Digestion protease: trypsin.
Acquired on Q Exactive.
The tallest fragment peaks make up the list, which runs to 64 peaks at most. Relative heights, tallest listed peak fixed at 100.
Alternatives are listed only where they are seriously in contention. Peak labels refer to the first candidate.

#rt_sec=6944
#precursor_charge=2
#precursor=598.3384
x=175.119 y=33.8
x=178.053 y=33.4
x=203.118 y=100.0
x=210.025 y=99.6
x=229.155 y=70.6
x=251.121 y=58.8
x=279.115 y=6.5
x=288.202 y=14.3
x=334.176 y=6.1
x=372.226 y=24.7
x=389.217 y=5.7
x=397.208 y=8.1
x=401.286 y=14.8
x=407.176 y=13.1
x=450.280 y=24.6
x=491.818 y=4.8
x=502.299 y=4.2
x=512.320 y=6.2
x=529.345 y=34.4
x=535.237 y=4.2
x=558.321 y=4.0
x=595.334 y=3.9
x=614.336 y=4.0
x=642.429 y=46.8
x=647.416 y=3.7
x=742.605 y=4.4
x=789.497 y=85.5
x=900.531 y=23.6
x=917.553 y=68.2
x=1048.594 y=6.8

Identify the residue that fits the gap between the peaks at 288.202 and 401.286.
The gap comes to 113.084. The residue that fits is leucine or isoleucine (L/I), residue mass 113.084.

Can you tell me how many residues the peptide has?
Residue count: 9.

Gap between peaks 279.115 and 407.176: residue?
The spacing of 128.061 matches glutamine (Q), whose residue mass is 128.059.

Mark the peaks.
175.119 is y(1); 288.202 is y(2); 401.286 is y(3); 529.345 is y(4); 642.429 is y(5); 789.497 is y(6); 917.553 is y(7); 1048.594 is y(8); 279.115 is b(2); 407.176 is b(3); 512.320 is y(4)-NH3; 900.531 is y(7)-NH3; 251.121 is a(2); 389.217 is int. QFI; 502.299 is int. FIQL

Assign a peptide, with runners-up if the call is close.
FMQFIQLLR - 0.99

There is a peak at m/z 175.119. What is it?
That peak, m/z 175.119, is y(1): the last residue (R), charge 1+.

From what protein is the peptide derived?
Vitellogenin (LOC100136426, A0A1S3P927), residues 333 to 341.